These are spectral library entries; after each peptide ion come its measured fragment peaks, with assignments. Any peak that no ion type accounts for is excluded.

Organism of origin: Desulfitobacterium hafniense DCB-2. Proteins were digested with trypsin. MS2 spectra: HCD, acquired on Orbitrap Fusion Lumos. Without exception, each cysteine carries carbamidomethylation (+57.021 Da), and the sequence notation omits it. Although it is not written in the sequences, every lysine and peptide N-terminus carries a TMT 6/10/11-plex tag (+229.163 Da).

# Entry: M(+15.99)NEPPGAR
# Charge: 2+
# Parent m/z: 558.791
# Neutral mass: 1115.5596
112.088 (233) (imm. R-NH3)
158.094 (366) (y1-NH3+)
175.120 (1675) (y1+)
226.120 (224) (int. PGA)
229.131 (167) (y2-NH3+)
230.172 (1500) (intact tag)
252.136 (173) (int. PPG)
323.173 (182) (int. PPGA)
377.207 (179) (b1+)
383.206 (638) (y4-NH3+)
400.232 (437) (y4+)
427.253 (869) (b2-CH4SO+)
480.259 (975) (y5-NH3+)
497.286 (4677) (y5+)
526.791 (9999) (p-CH4SO++)
556.296 (3235) (b3-CH4SO+)
592.300 (243) (a3+)
620.295 (371) (b3+)
653.349 (496) (b4-CH4SO+)
740.372 (928) (y7+)
807.422 (529) (b6-CH4SO+)
871.423 (191) (b6+)
Chance of being right: 99%

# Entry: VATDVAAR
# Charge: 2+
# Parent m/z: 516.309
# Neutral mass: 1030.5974
112.088 (852) (imm. R-NH3)
158.093 (2531) (y1-NH3+)
175.120 (8671) (y1+)
229.131 (673) (y2-NH3+)
230.172 (9999) (intact tag)
301.246 (755) (a1+)
329.241 (1038) (b1+)
400.279 (789) (b2+)
416.264 (2145) (y4+)
616.354 (3443) (b4+)
703.378 (1123) (y7+)
715.423 (1305) (b5+)
786.461 (919) (b6+)
857.491 (625) (b7+)
Chance of being right: 98%

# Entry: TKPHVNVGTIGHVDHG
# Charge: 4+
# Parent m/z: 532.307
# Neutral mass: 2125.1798
110.072 (8537) (imm. H)
186.125 (736) (int. VN-CO)
195.089 (2087) (y2-H2O+)
213.100 (2278) (y2+)
214.120 (791) (int. VN)
225.100 (725) (int. DH-CO)
230.172 (2712) (intact tag)
235.121 (731) (int. PH)
237.136 (605) (int. HV)
253.095 (1075) (int. DH)
294.158 (750) (int. GHV)
308.173 (711) (int. IGH)
308.203 (1547) (b4+++)
328.127 (2290) (y3+)
344.745 (3172) (b2++)
352.163 (791) (int. HVD)
379.241 (3689) (b6+++)
393.272 (1202) (b3++)
409.186 (1884) (y4-H2O+)
427.197 (1246) (y4+)
461.802 (9999) (b4++)
511.336 (1331) (b5++)
546.246 (821) (y5-H2O+)
564.256 (774) (y5+)
568.358 (3462) (b6++)
617.892 (967) (b7++)
621.278 (2610) (y6+)
646.403 (1162) (b8++)
687.921 (1245) (b9-H2O++)
688.479 (727) (b2+)
696.931 (657) (b9++)
734.365 (1096) (y7+)
781.978 (748) (b11++)
892.432 (1311) (y9+)
Chance of being right: 99%